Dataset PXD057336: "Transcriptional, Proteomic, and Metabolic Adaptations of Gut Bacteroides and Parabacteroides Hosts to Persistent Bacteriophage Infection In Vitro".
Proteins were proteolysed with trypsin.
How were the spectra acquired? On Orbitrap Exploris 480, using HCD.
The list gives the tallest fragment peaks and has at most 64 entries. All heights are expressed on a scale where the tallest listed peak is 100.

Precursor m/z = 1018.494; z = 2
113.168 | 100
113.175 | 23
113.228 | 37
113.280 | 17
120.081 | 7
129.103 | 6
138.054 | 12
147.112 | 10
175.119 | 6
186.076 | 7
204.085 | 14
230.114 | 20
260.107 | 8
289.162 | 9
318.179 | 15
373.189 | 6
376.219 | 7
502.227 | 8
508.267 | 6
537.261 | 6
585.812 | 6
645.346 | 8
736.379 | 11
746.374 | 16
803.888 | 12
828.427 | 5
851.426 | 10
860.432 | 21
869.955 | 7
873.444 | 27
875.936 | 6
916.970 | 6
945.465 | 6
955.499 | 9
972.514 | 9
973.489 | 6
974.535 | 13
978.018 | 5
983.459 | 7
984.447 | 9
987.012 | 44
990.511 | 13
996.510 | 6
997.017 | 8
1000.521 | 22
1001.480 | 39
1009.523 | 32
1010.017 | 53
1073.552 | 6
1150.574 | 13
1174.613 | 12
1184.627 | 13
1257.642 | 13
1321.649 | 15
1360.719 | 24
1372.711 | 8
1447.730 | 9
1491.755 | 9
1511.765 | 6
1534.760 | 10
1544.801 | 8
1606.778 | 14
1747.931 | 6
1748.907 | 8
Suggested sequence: QMLESSPLGLETNVGDFAK, probability 90%
Formula: C88H142N22O31S
Theoretical neutral mass: 2034.9932 Da
Bond coverage: 9 of 18
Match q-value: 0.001
Observed mass: 2034.973 Da
Marked peaks:
113.168 | 100 <?>
113.175 | 23 <?>
113.228 | 37 <?>
113.280 | 17 <?>
120.081 | 7 <Imm-F>
129.103 | 6 <y1-H2O>
138.054 | 12 <?>
147.112 | 10 <y1>
175.119 | 6 <?>
186.076 | 7 <?>
204.085 | 14 <?>
230.114 | 20 <?>
260.107 | 8 <b2>
289.162 | 9 <?>
318.179 | 15 <?>
373.189 | 6 <b3>
376.219 | 7 <?>
502.227 | 8 <b4>
508.267 | 6 <?>
537.261 | 6 <y5>
585.812 | 6 <?>
645.346 | 8 <?>
736.379 | 11 <?>
746.374 | 16 <?>
803.888 | 12 <?>
828.427 | 5 <?>
851.426 | 10 <y8>
860.432 | 21 <?>
869.955 | 7 <?>
873.444 | 27 <?>
875.936 | 6 <?>
916.970 | 6 <?>
945.465 | 6 <y18-H2O^2>
955.499 | 9 <?>
972.514 | 9 <?>
973.489 | 6 <?>
974.535 | 13 <?>
978.018 | 5 <?>
983.459 | 7 <?>
984.447 | 9 <?>
987.012 | 44 <?>
990.511 | 13 <?>
996.510 | 6 <?>
997.017 | 8 <?>
1000.521 | 22 <?>
1001.480 | 39 <?>
1009.523 | 32 <?>
1010.017 | 53 <?>
1073.552 | 6 <?>
1150.574 | 13 <y11>
1174.613 | 12 <?>
1184.627 | 13 <?>
1257.642 | 13 <?>
1321.649 | 15 <?>
1360.719 | 24 <y13>
1372.711 | 8 <?>
1447.730 | 9 <y14>
1491.755 | 9 <?>
1511.765 | 6 <?>
1534.760 | 10 <y15>
1544.801 | 8 <?>
1606.778 | 14 <?>
1747.931 | 6 <?>
1748.907 | 8 <?>
Probably mixed in: FGILDGLM(ox)TTVHSTTATQK (2+), giving b3 318.179, y3 376.219, y7 736.379, y8 873.444, y10 1073.552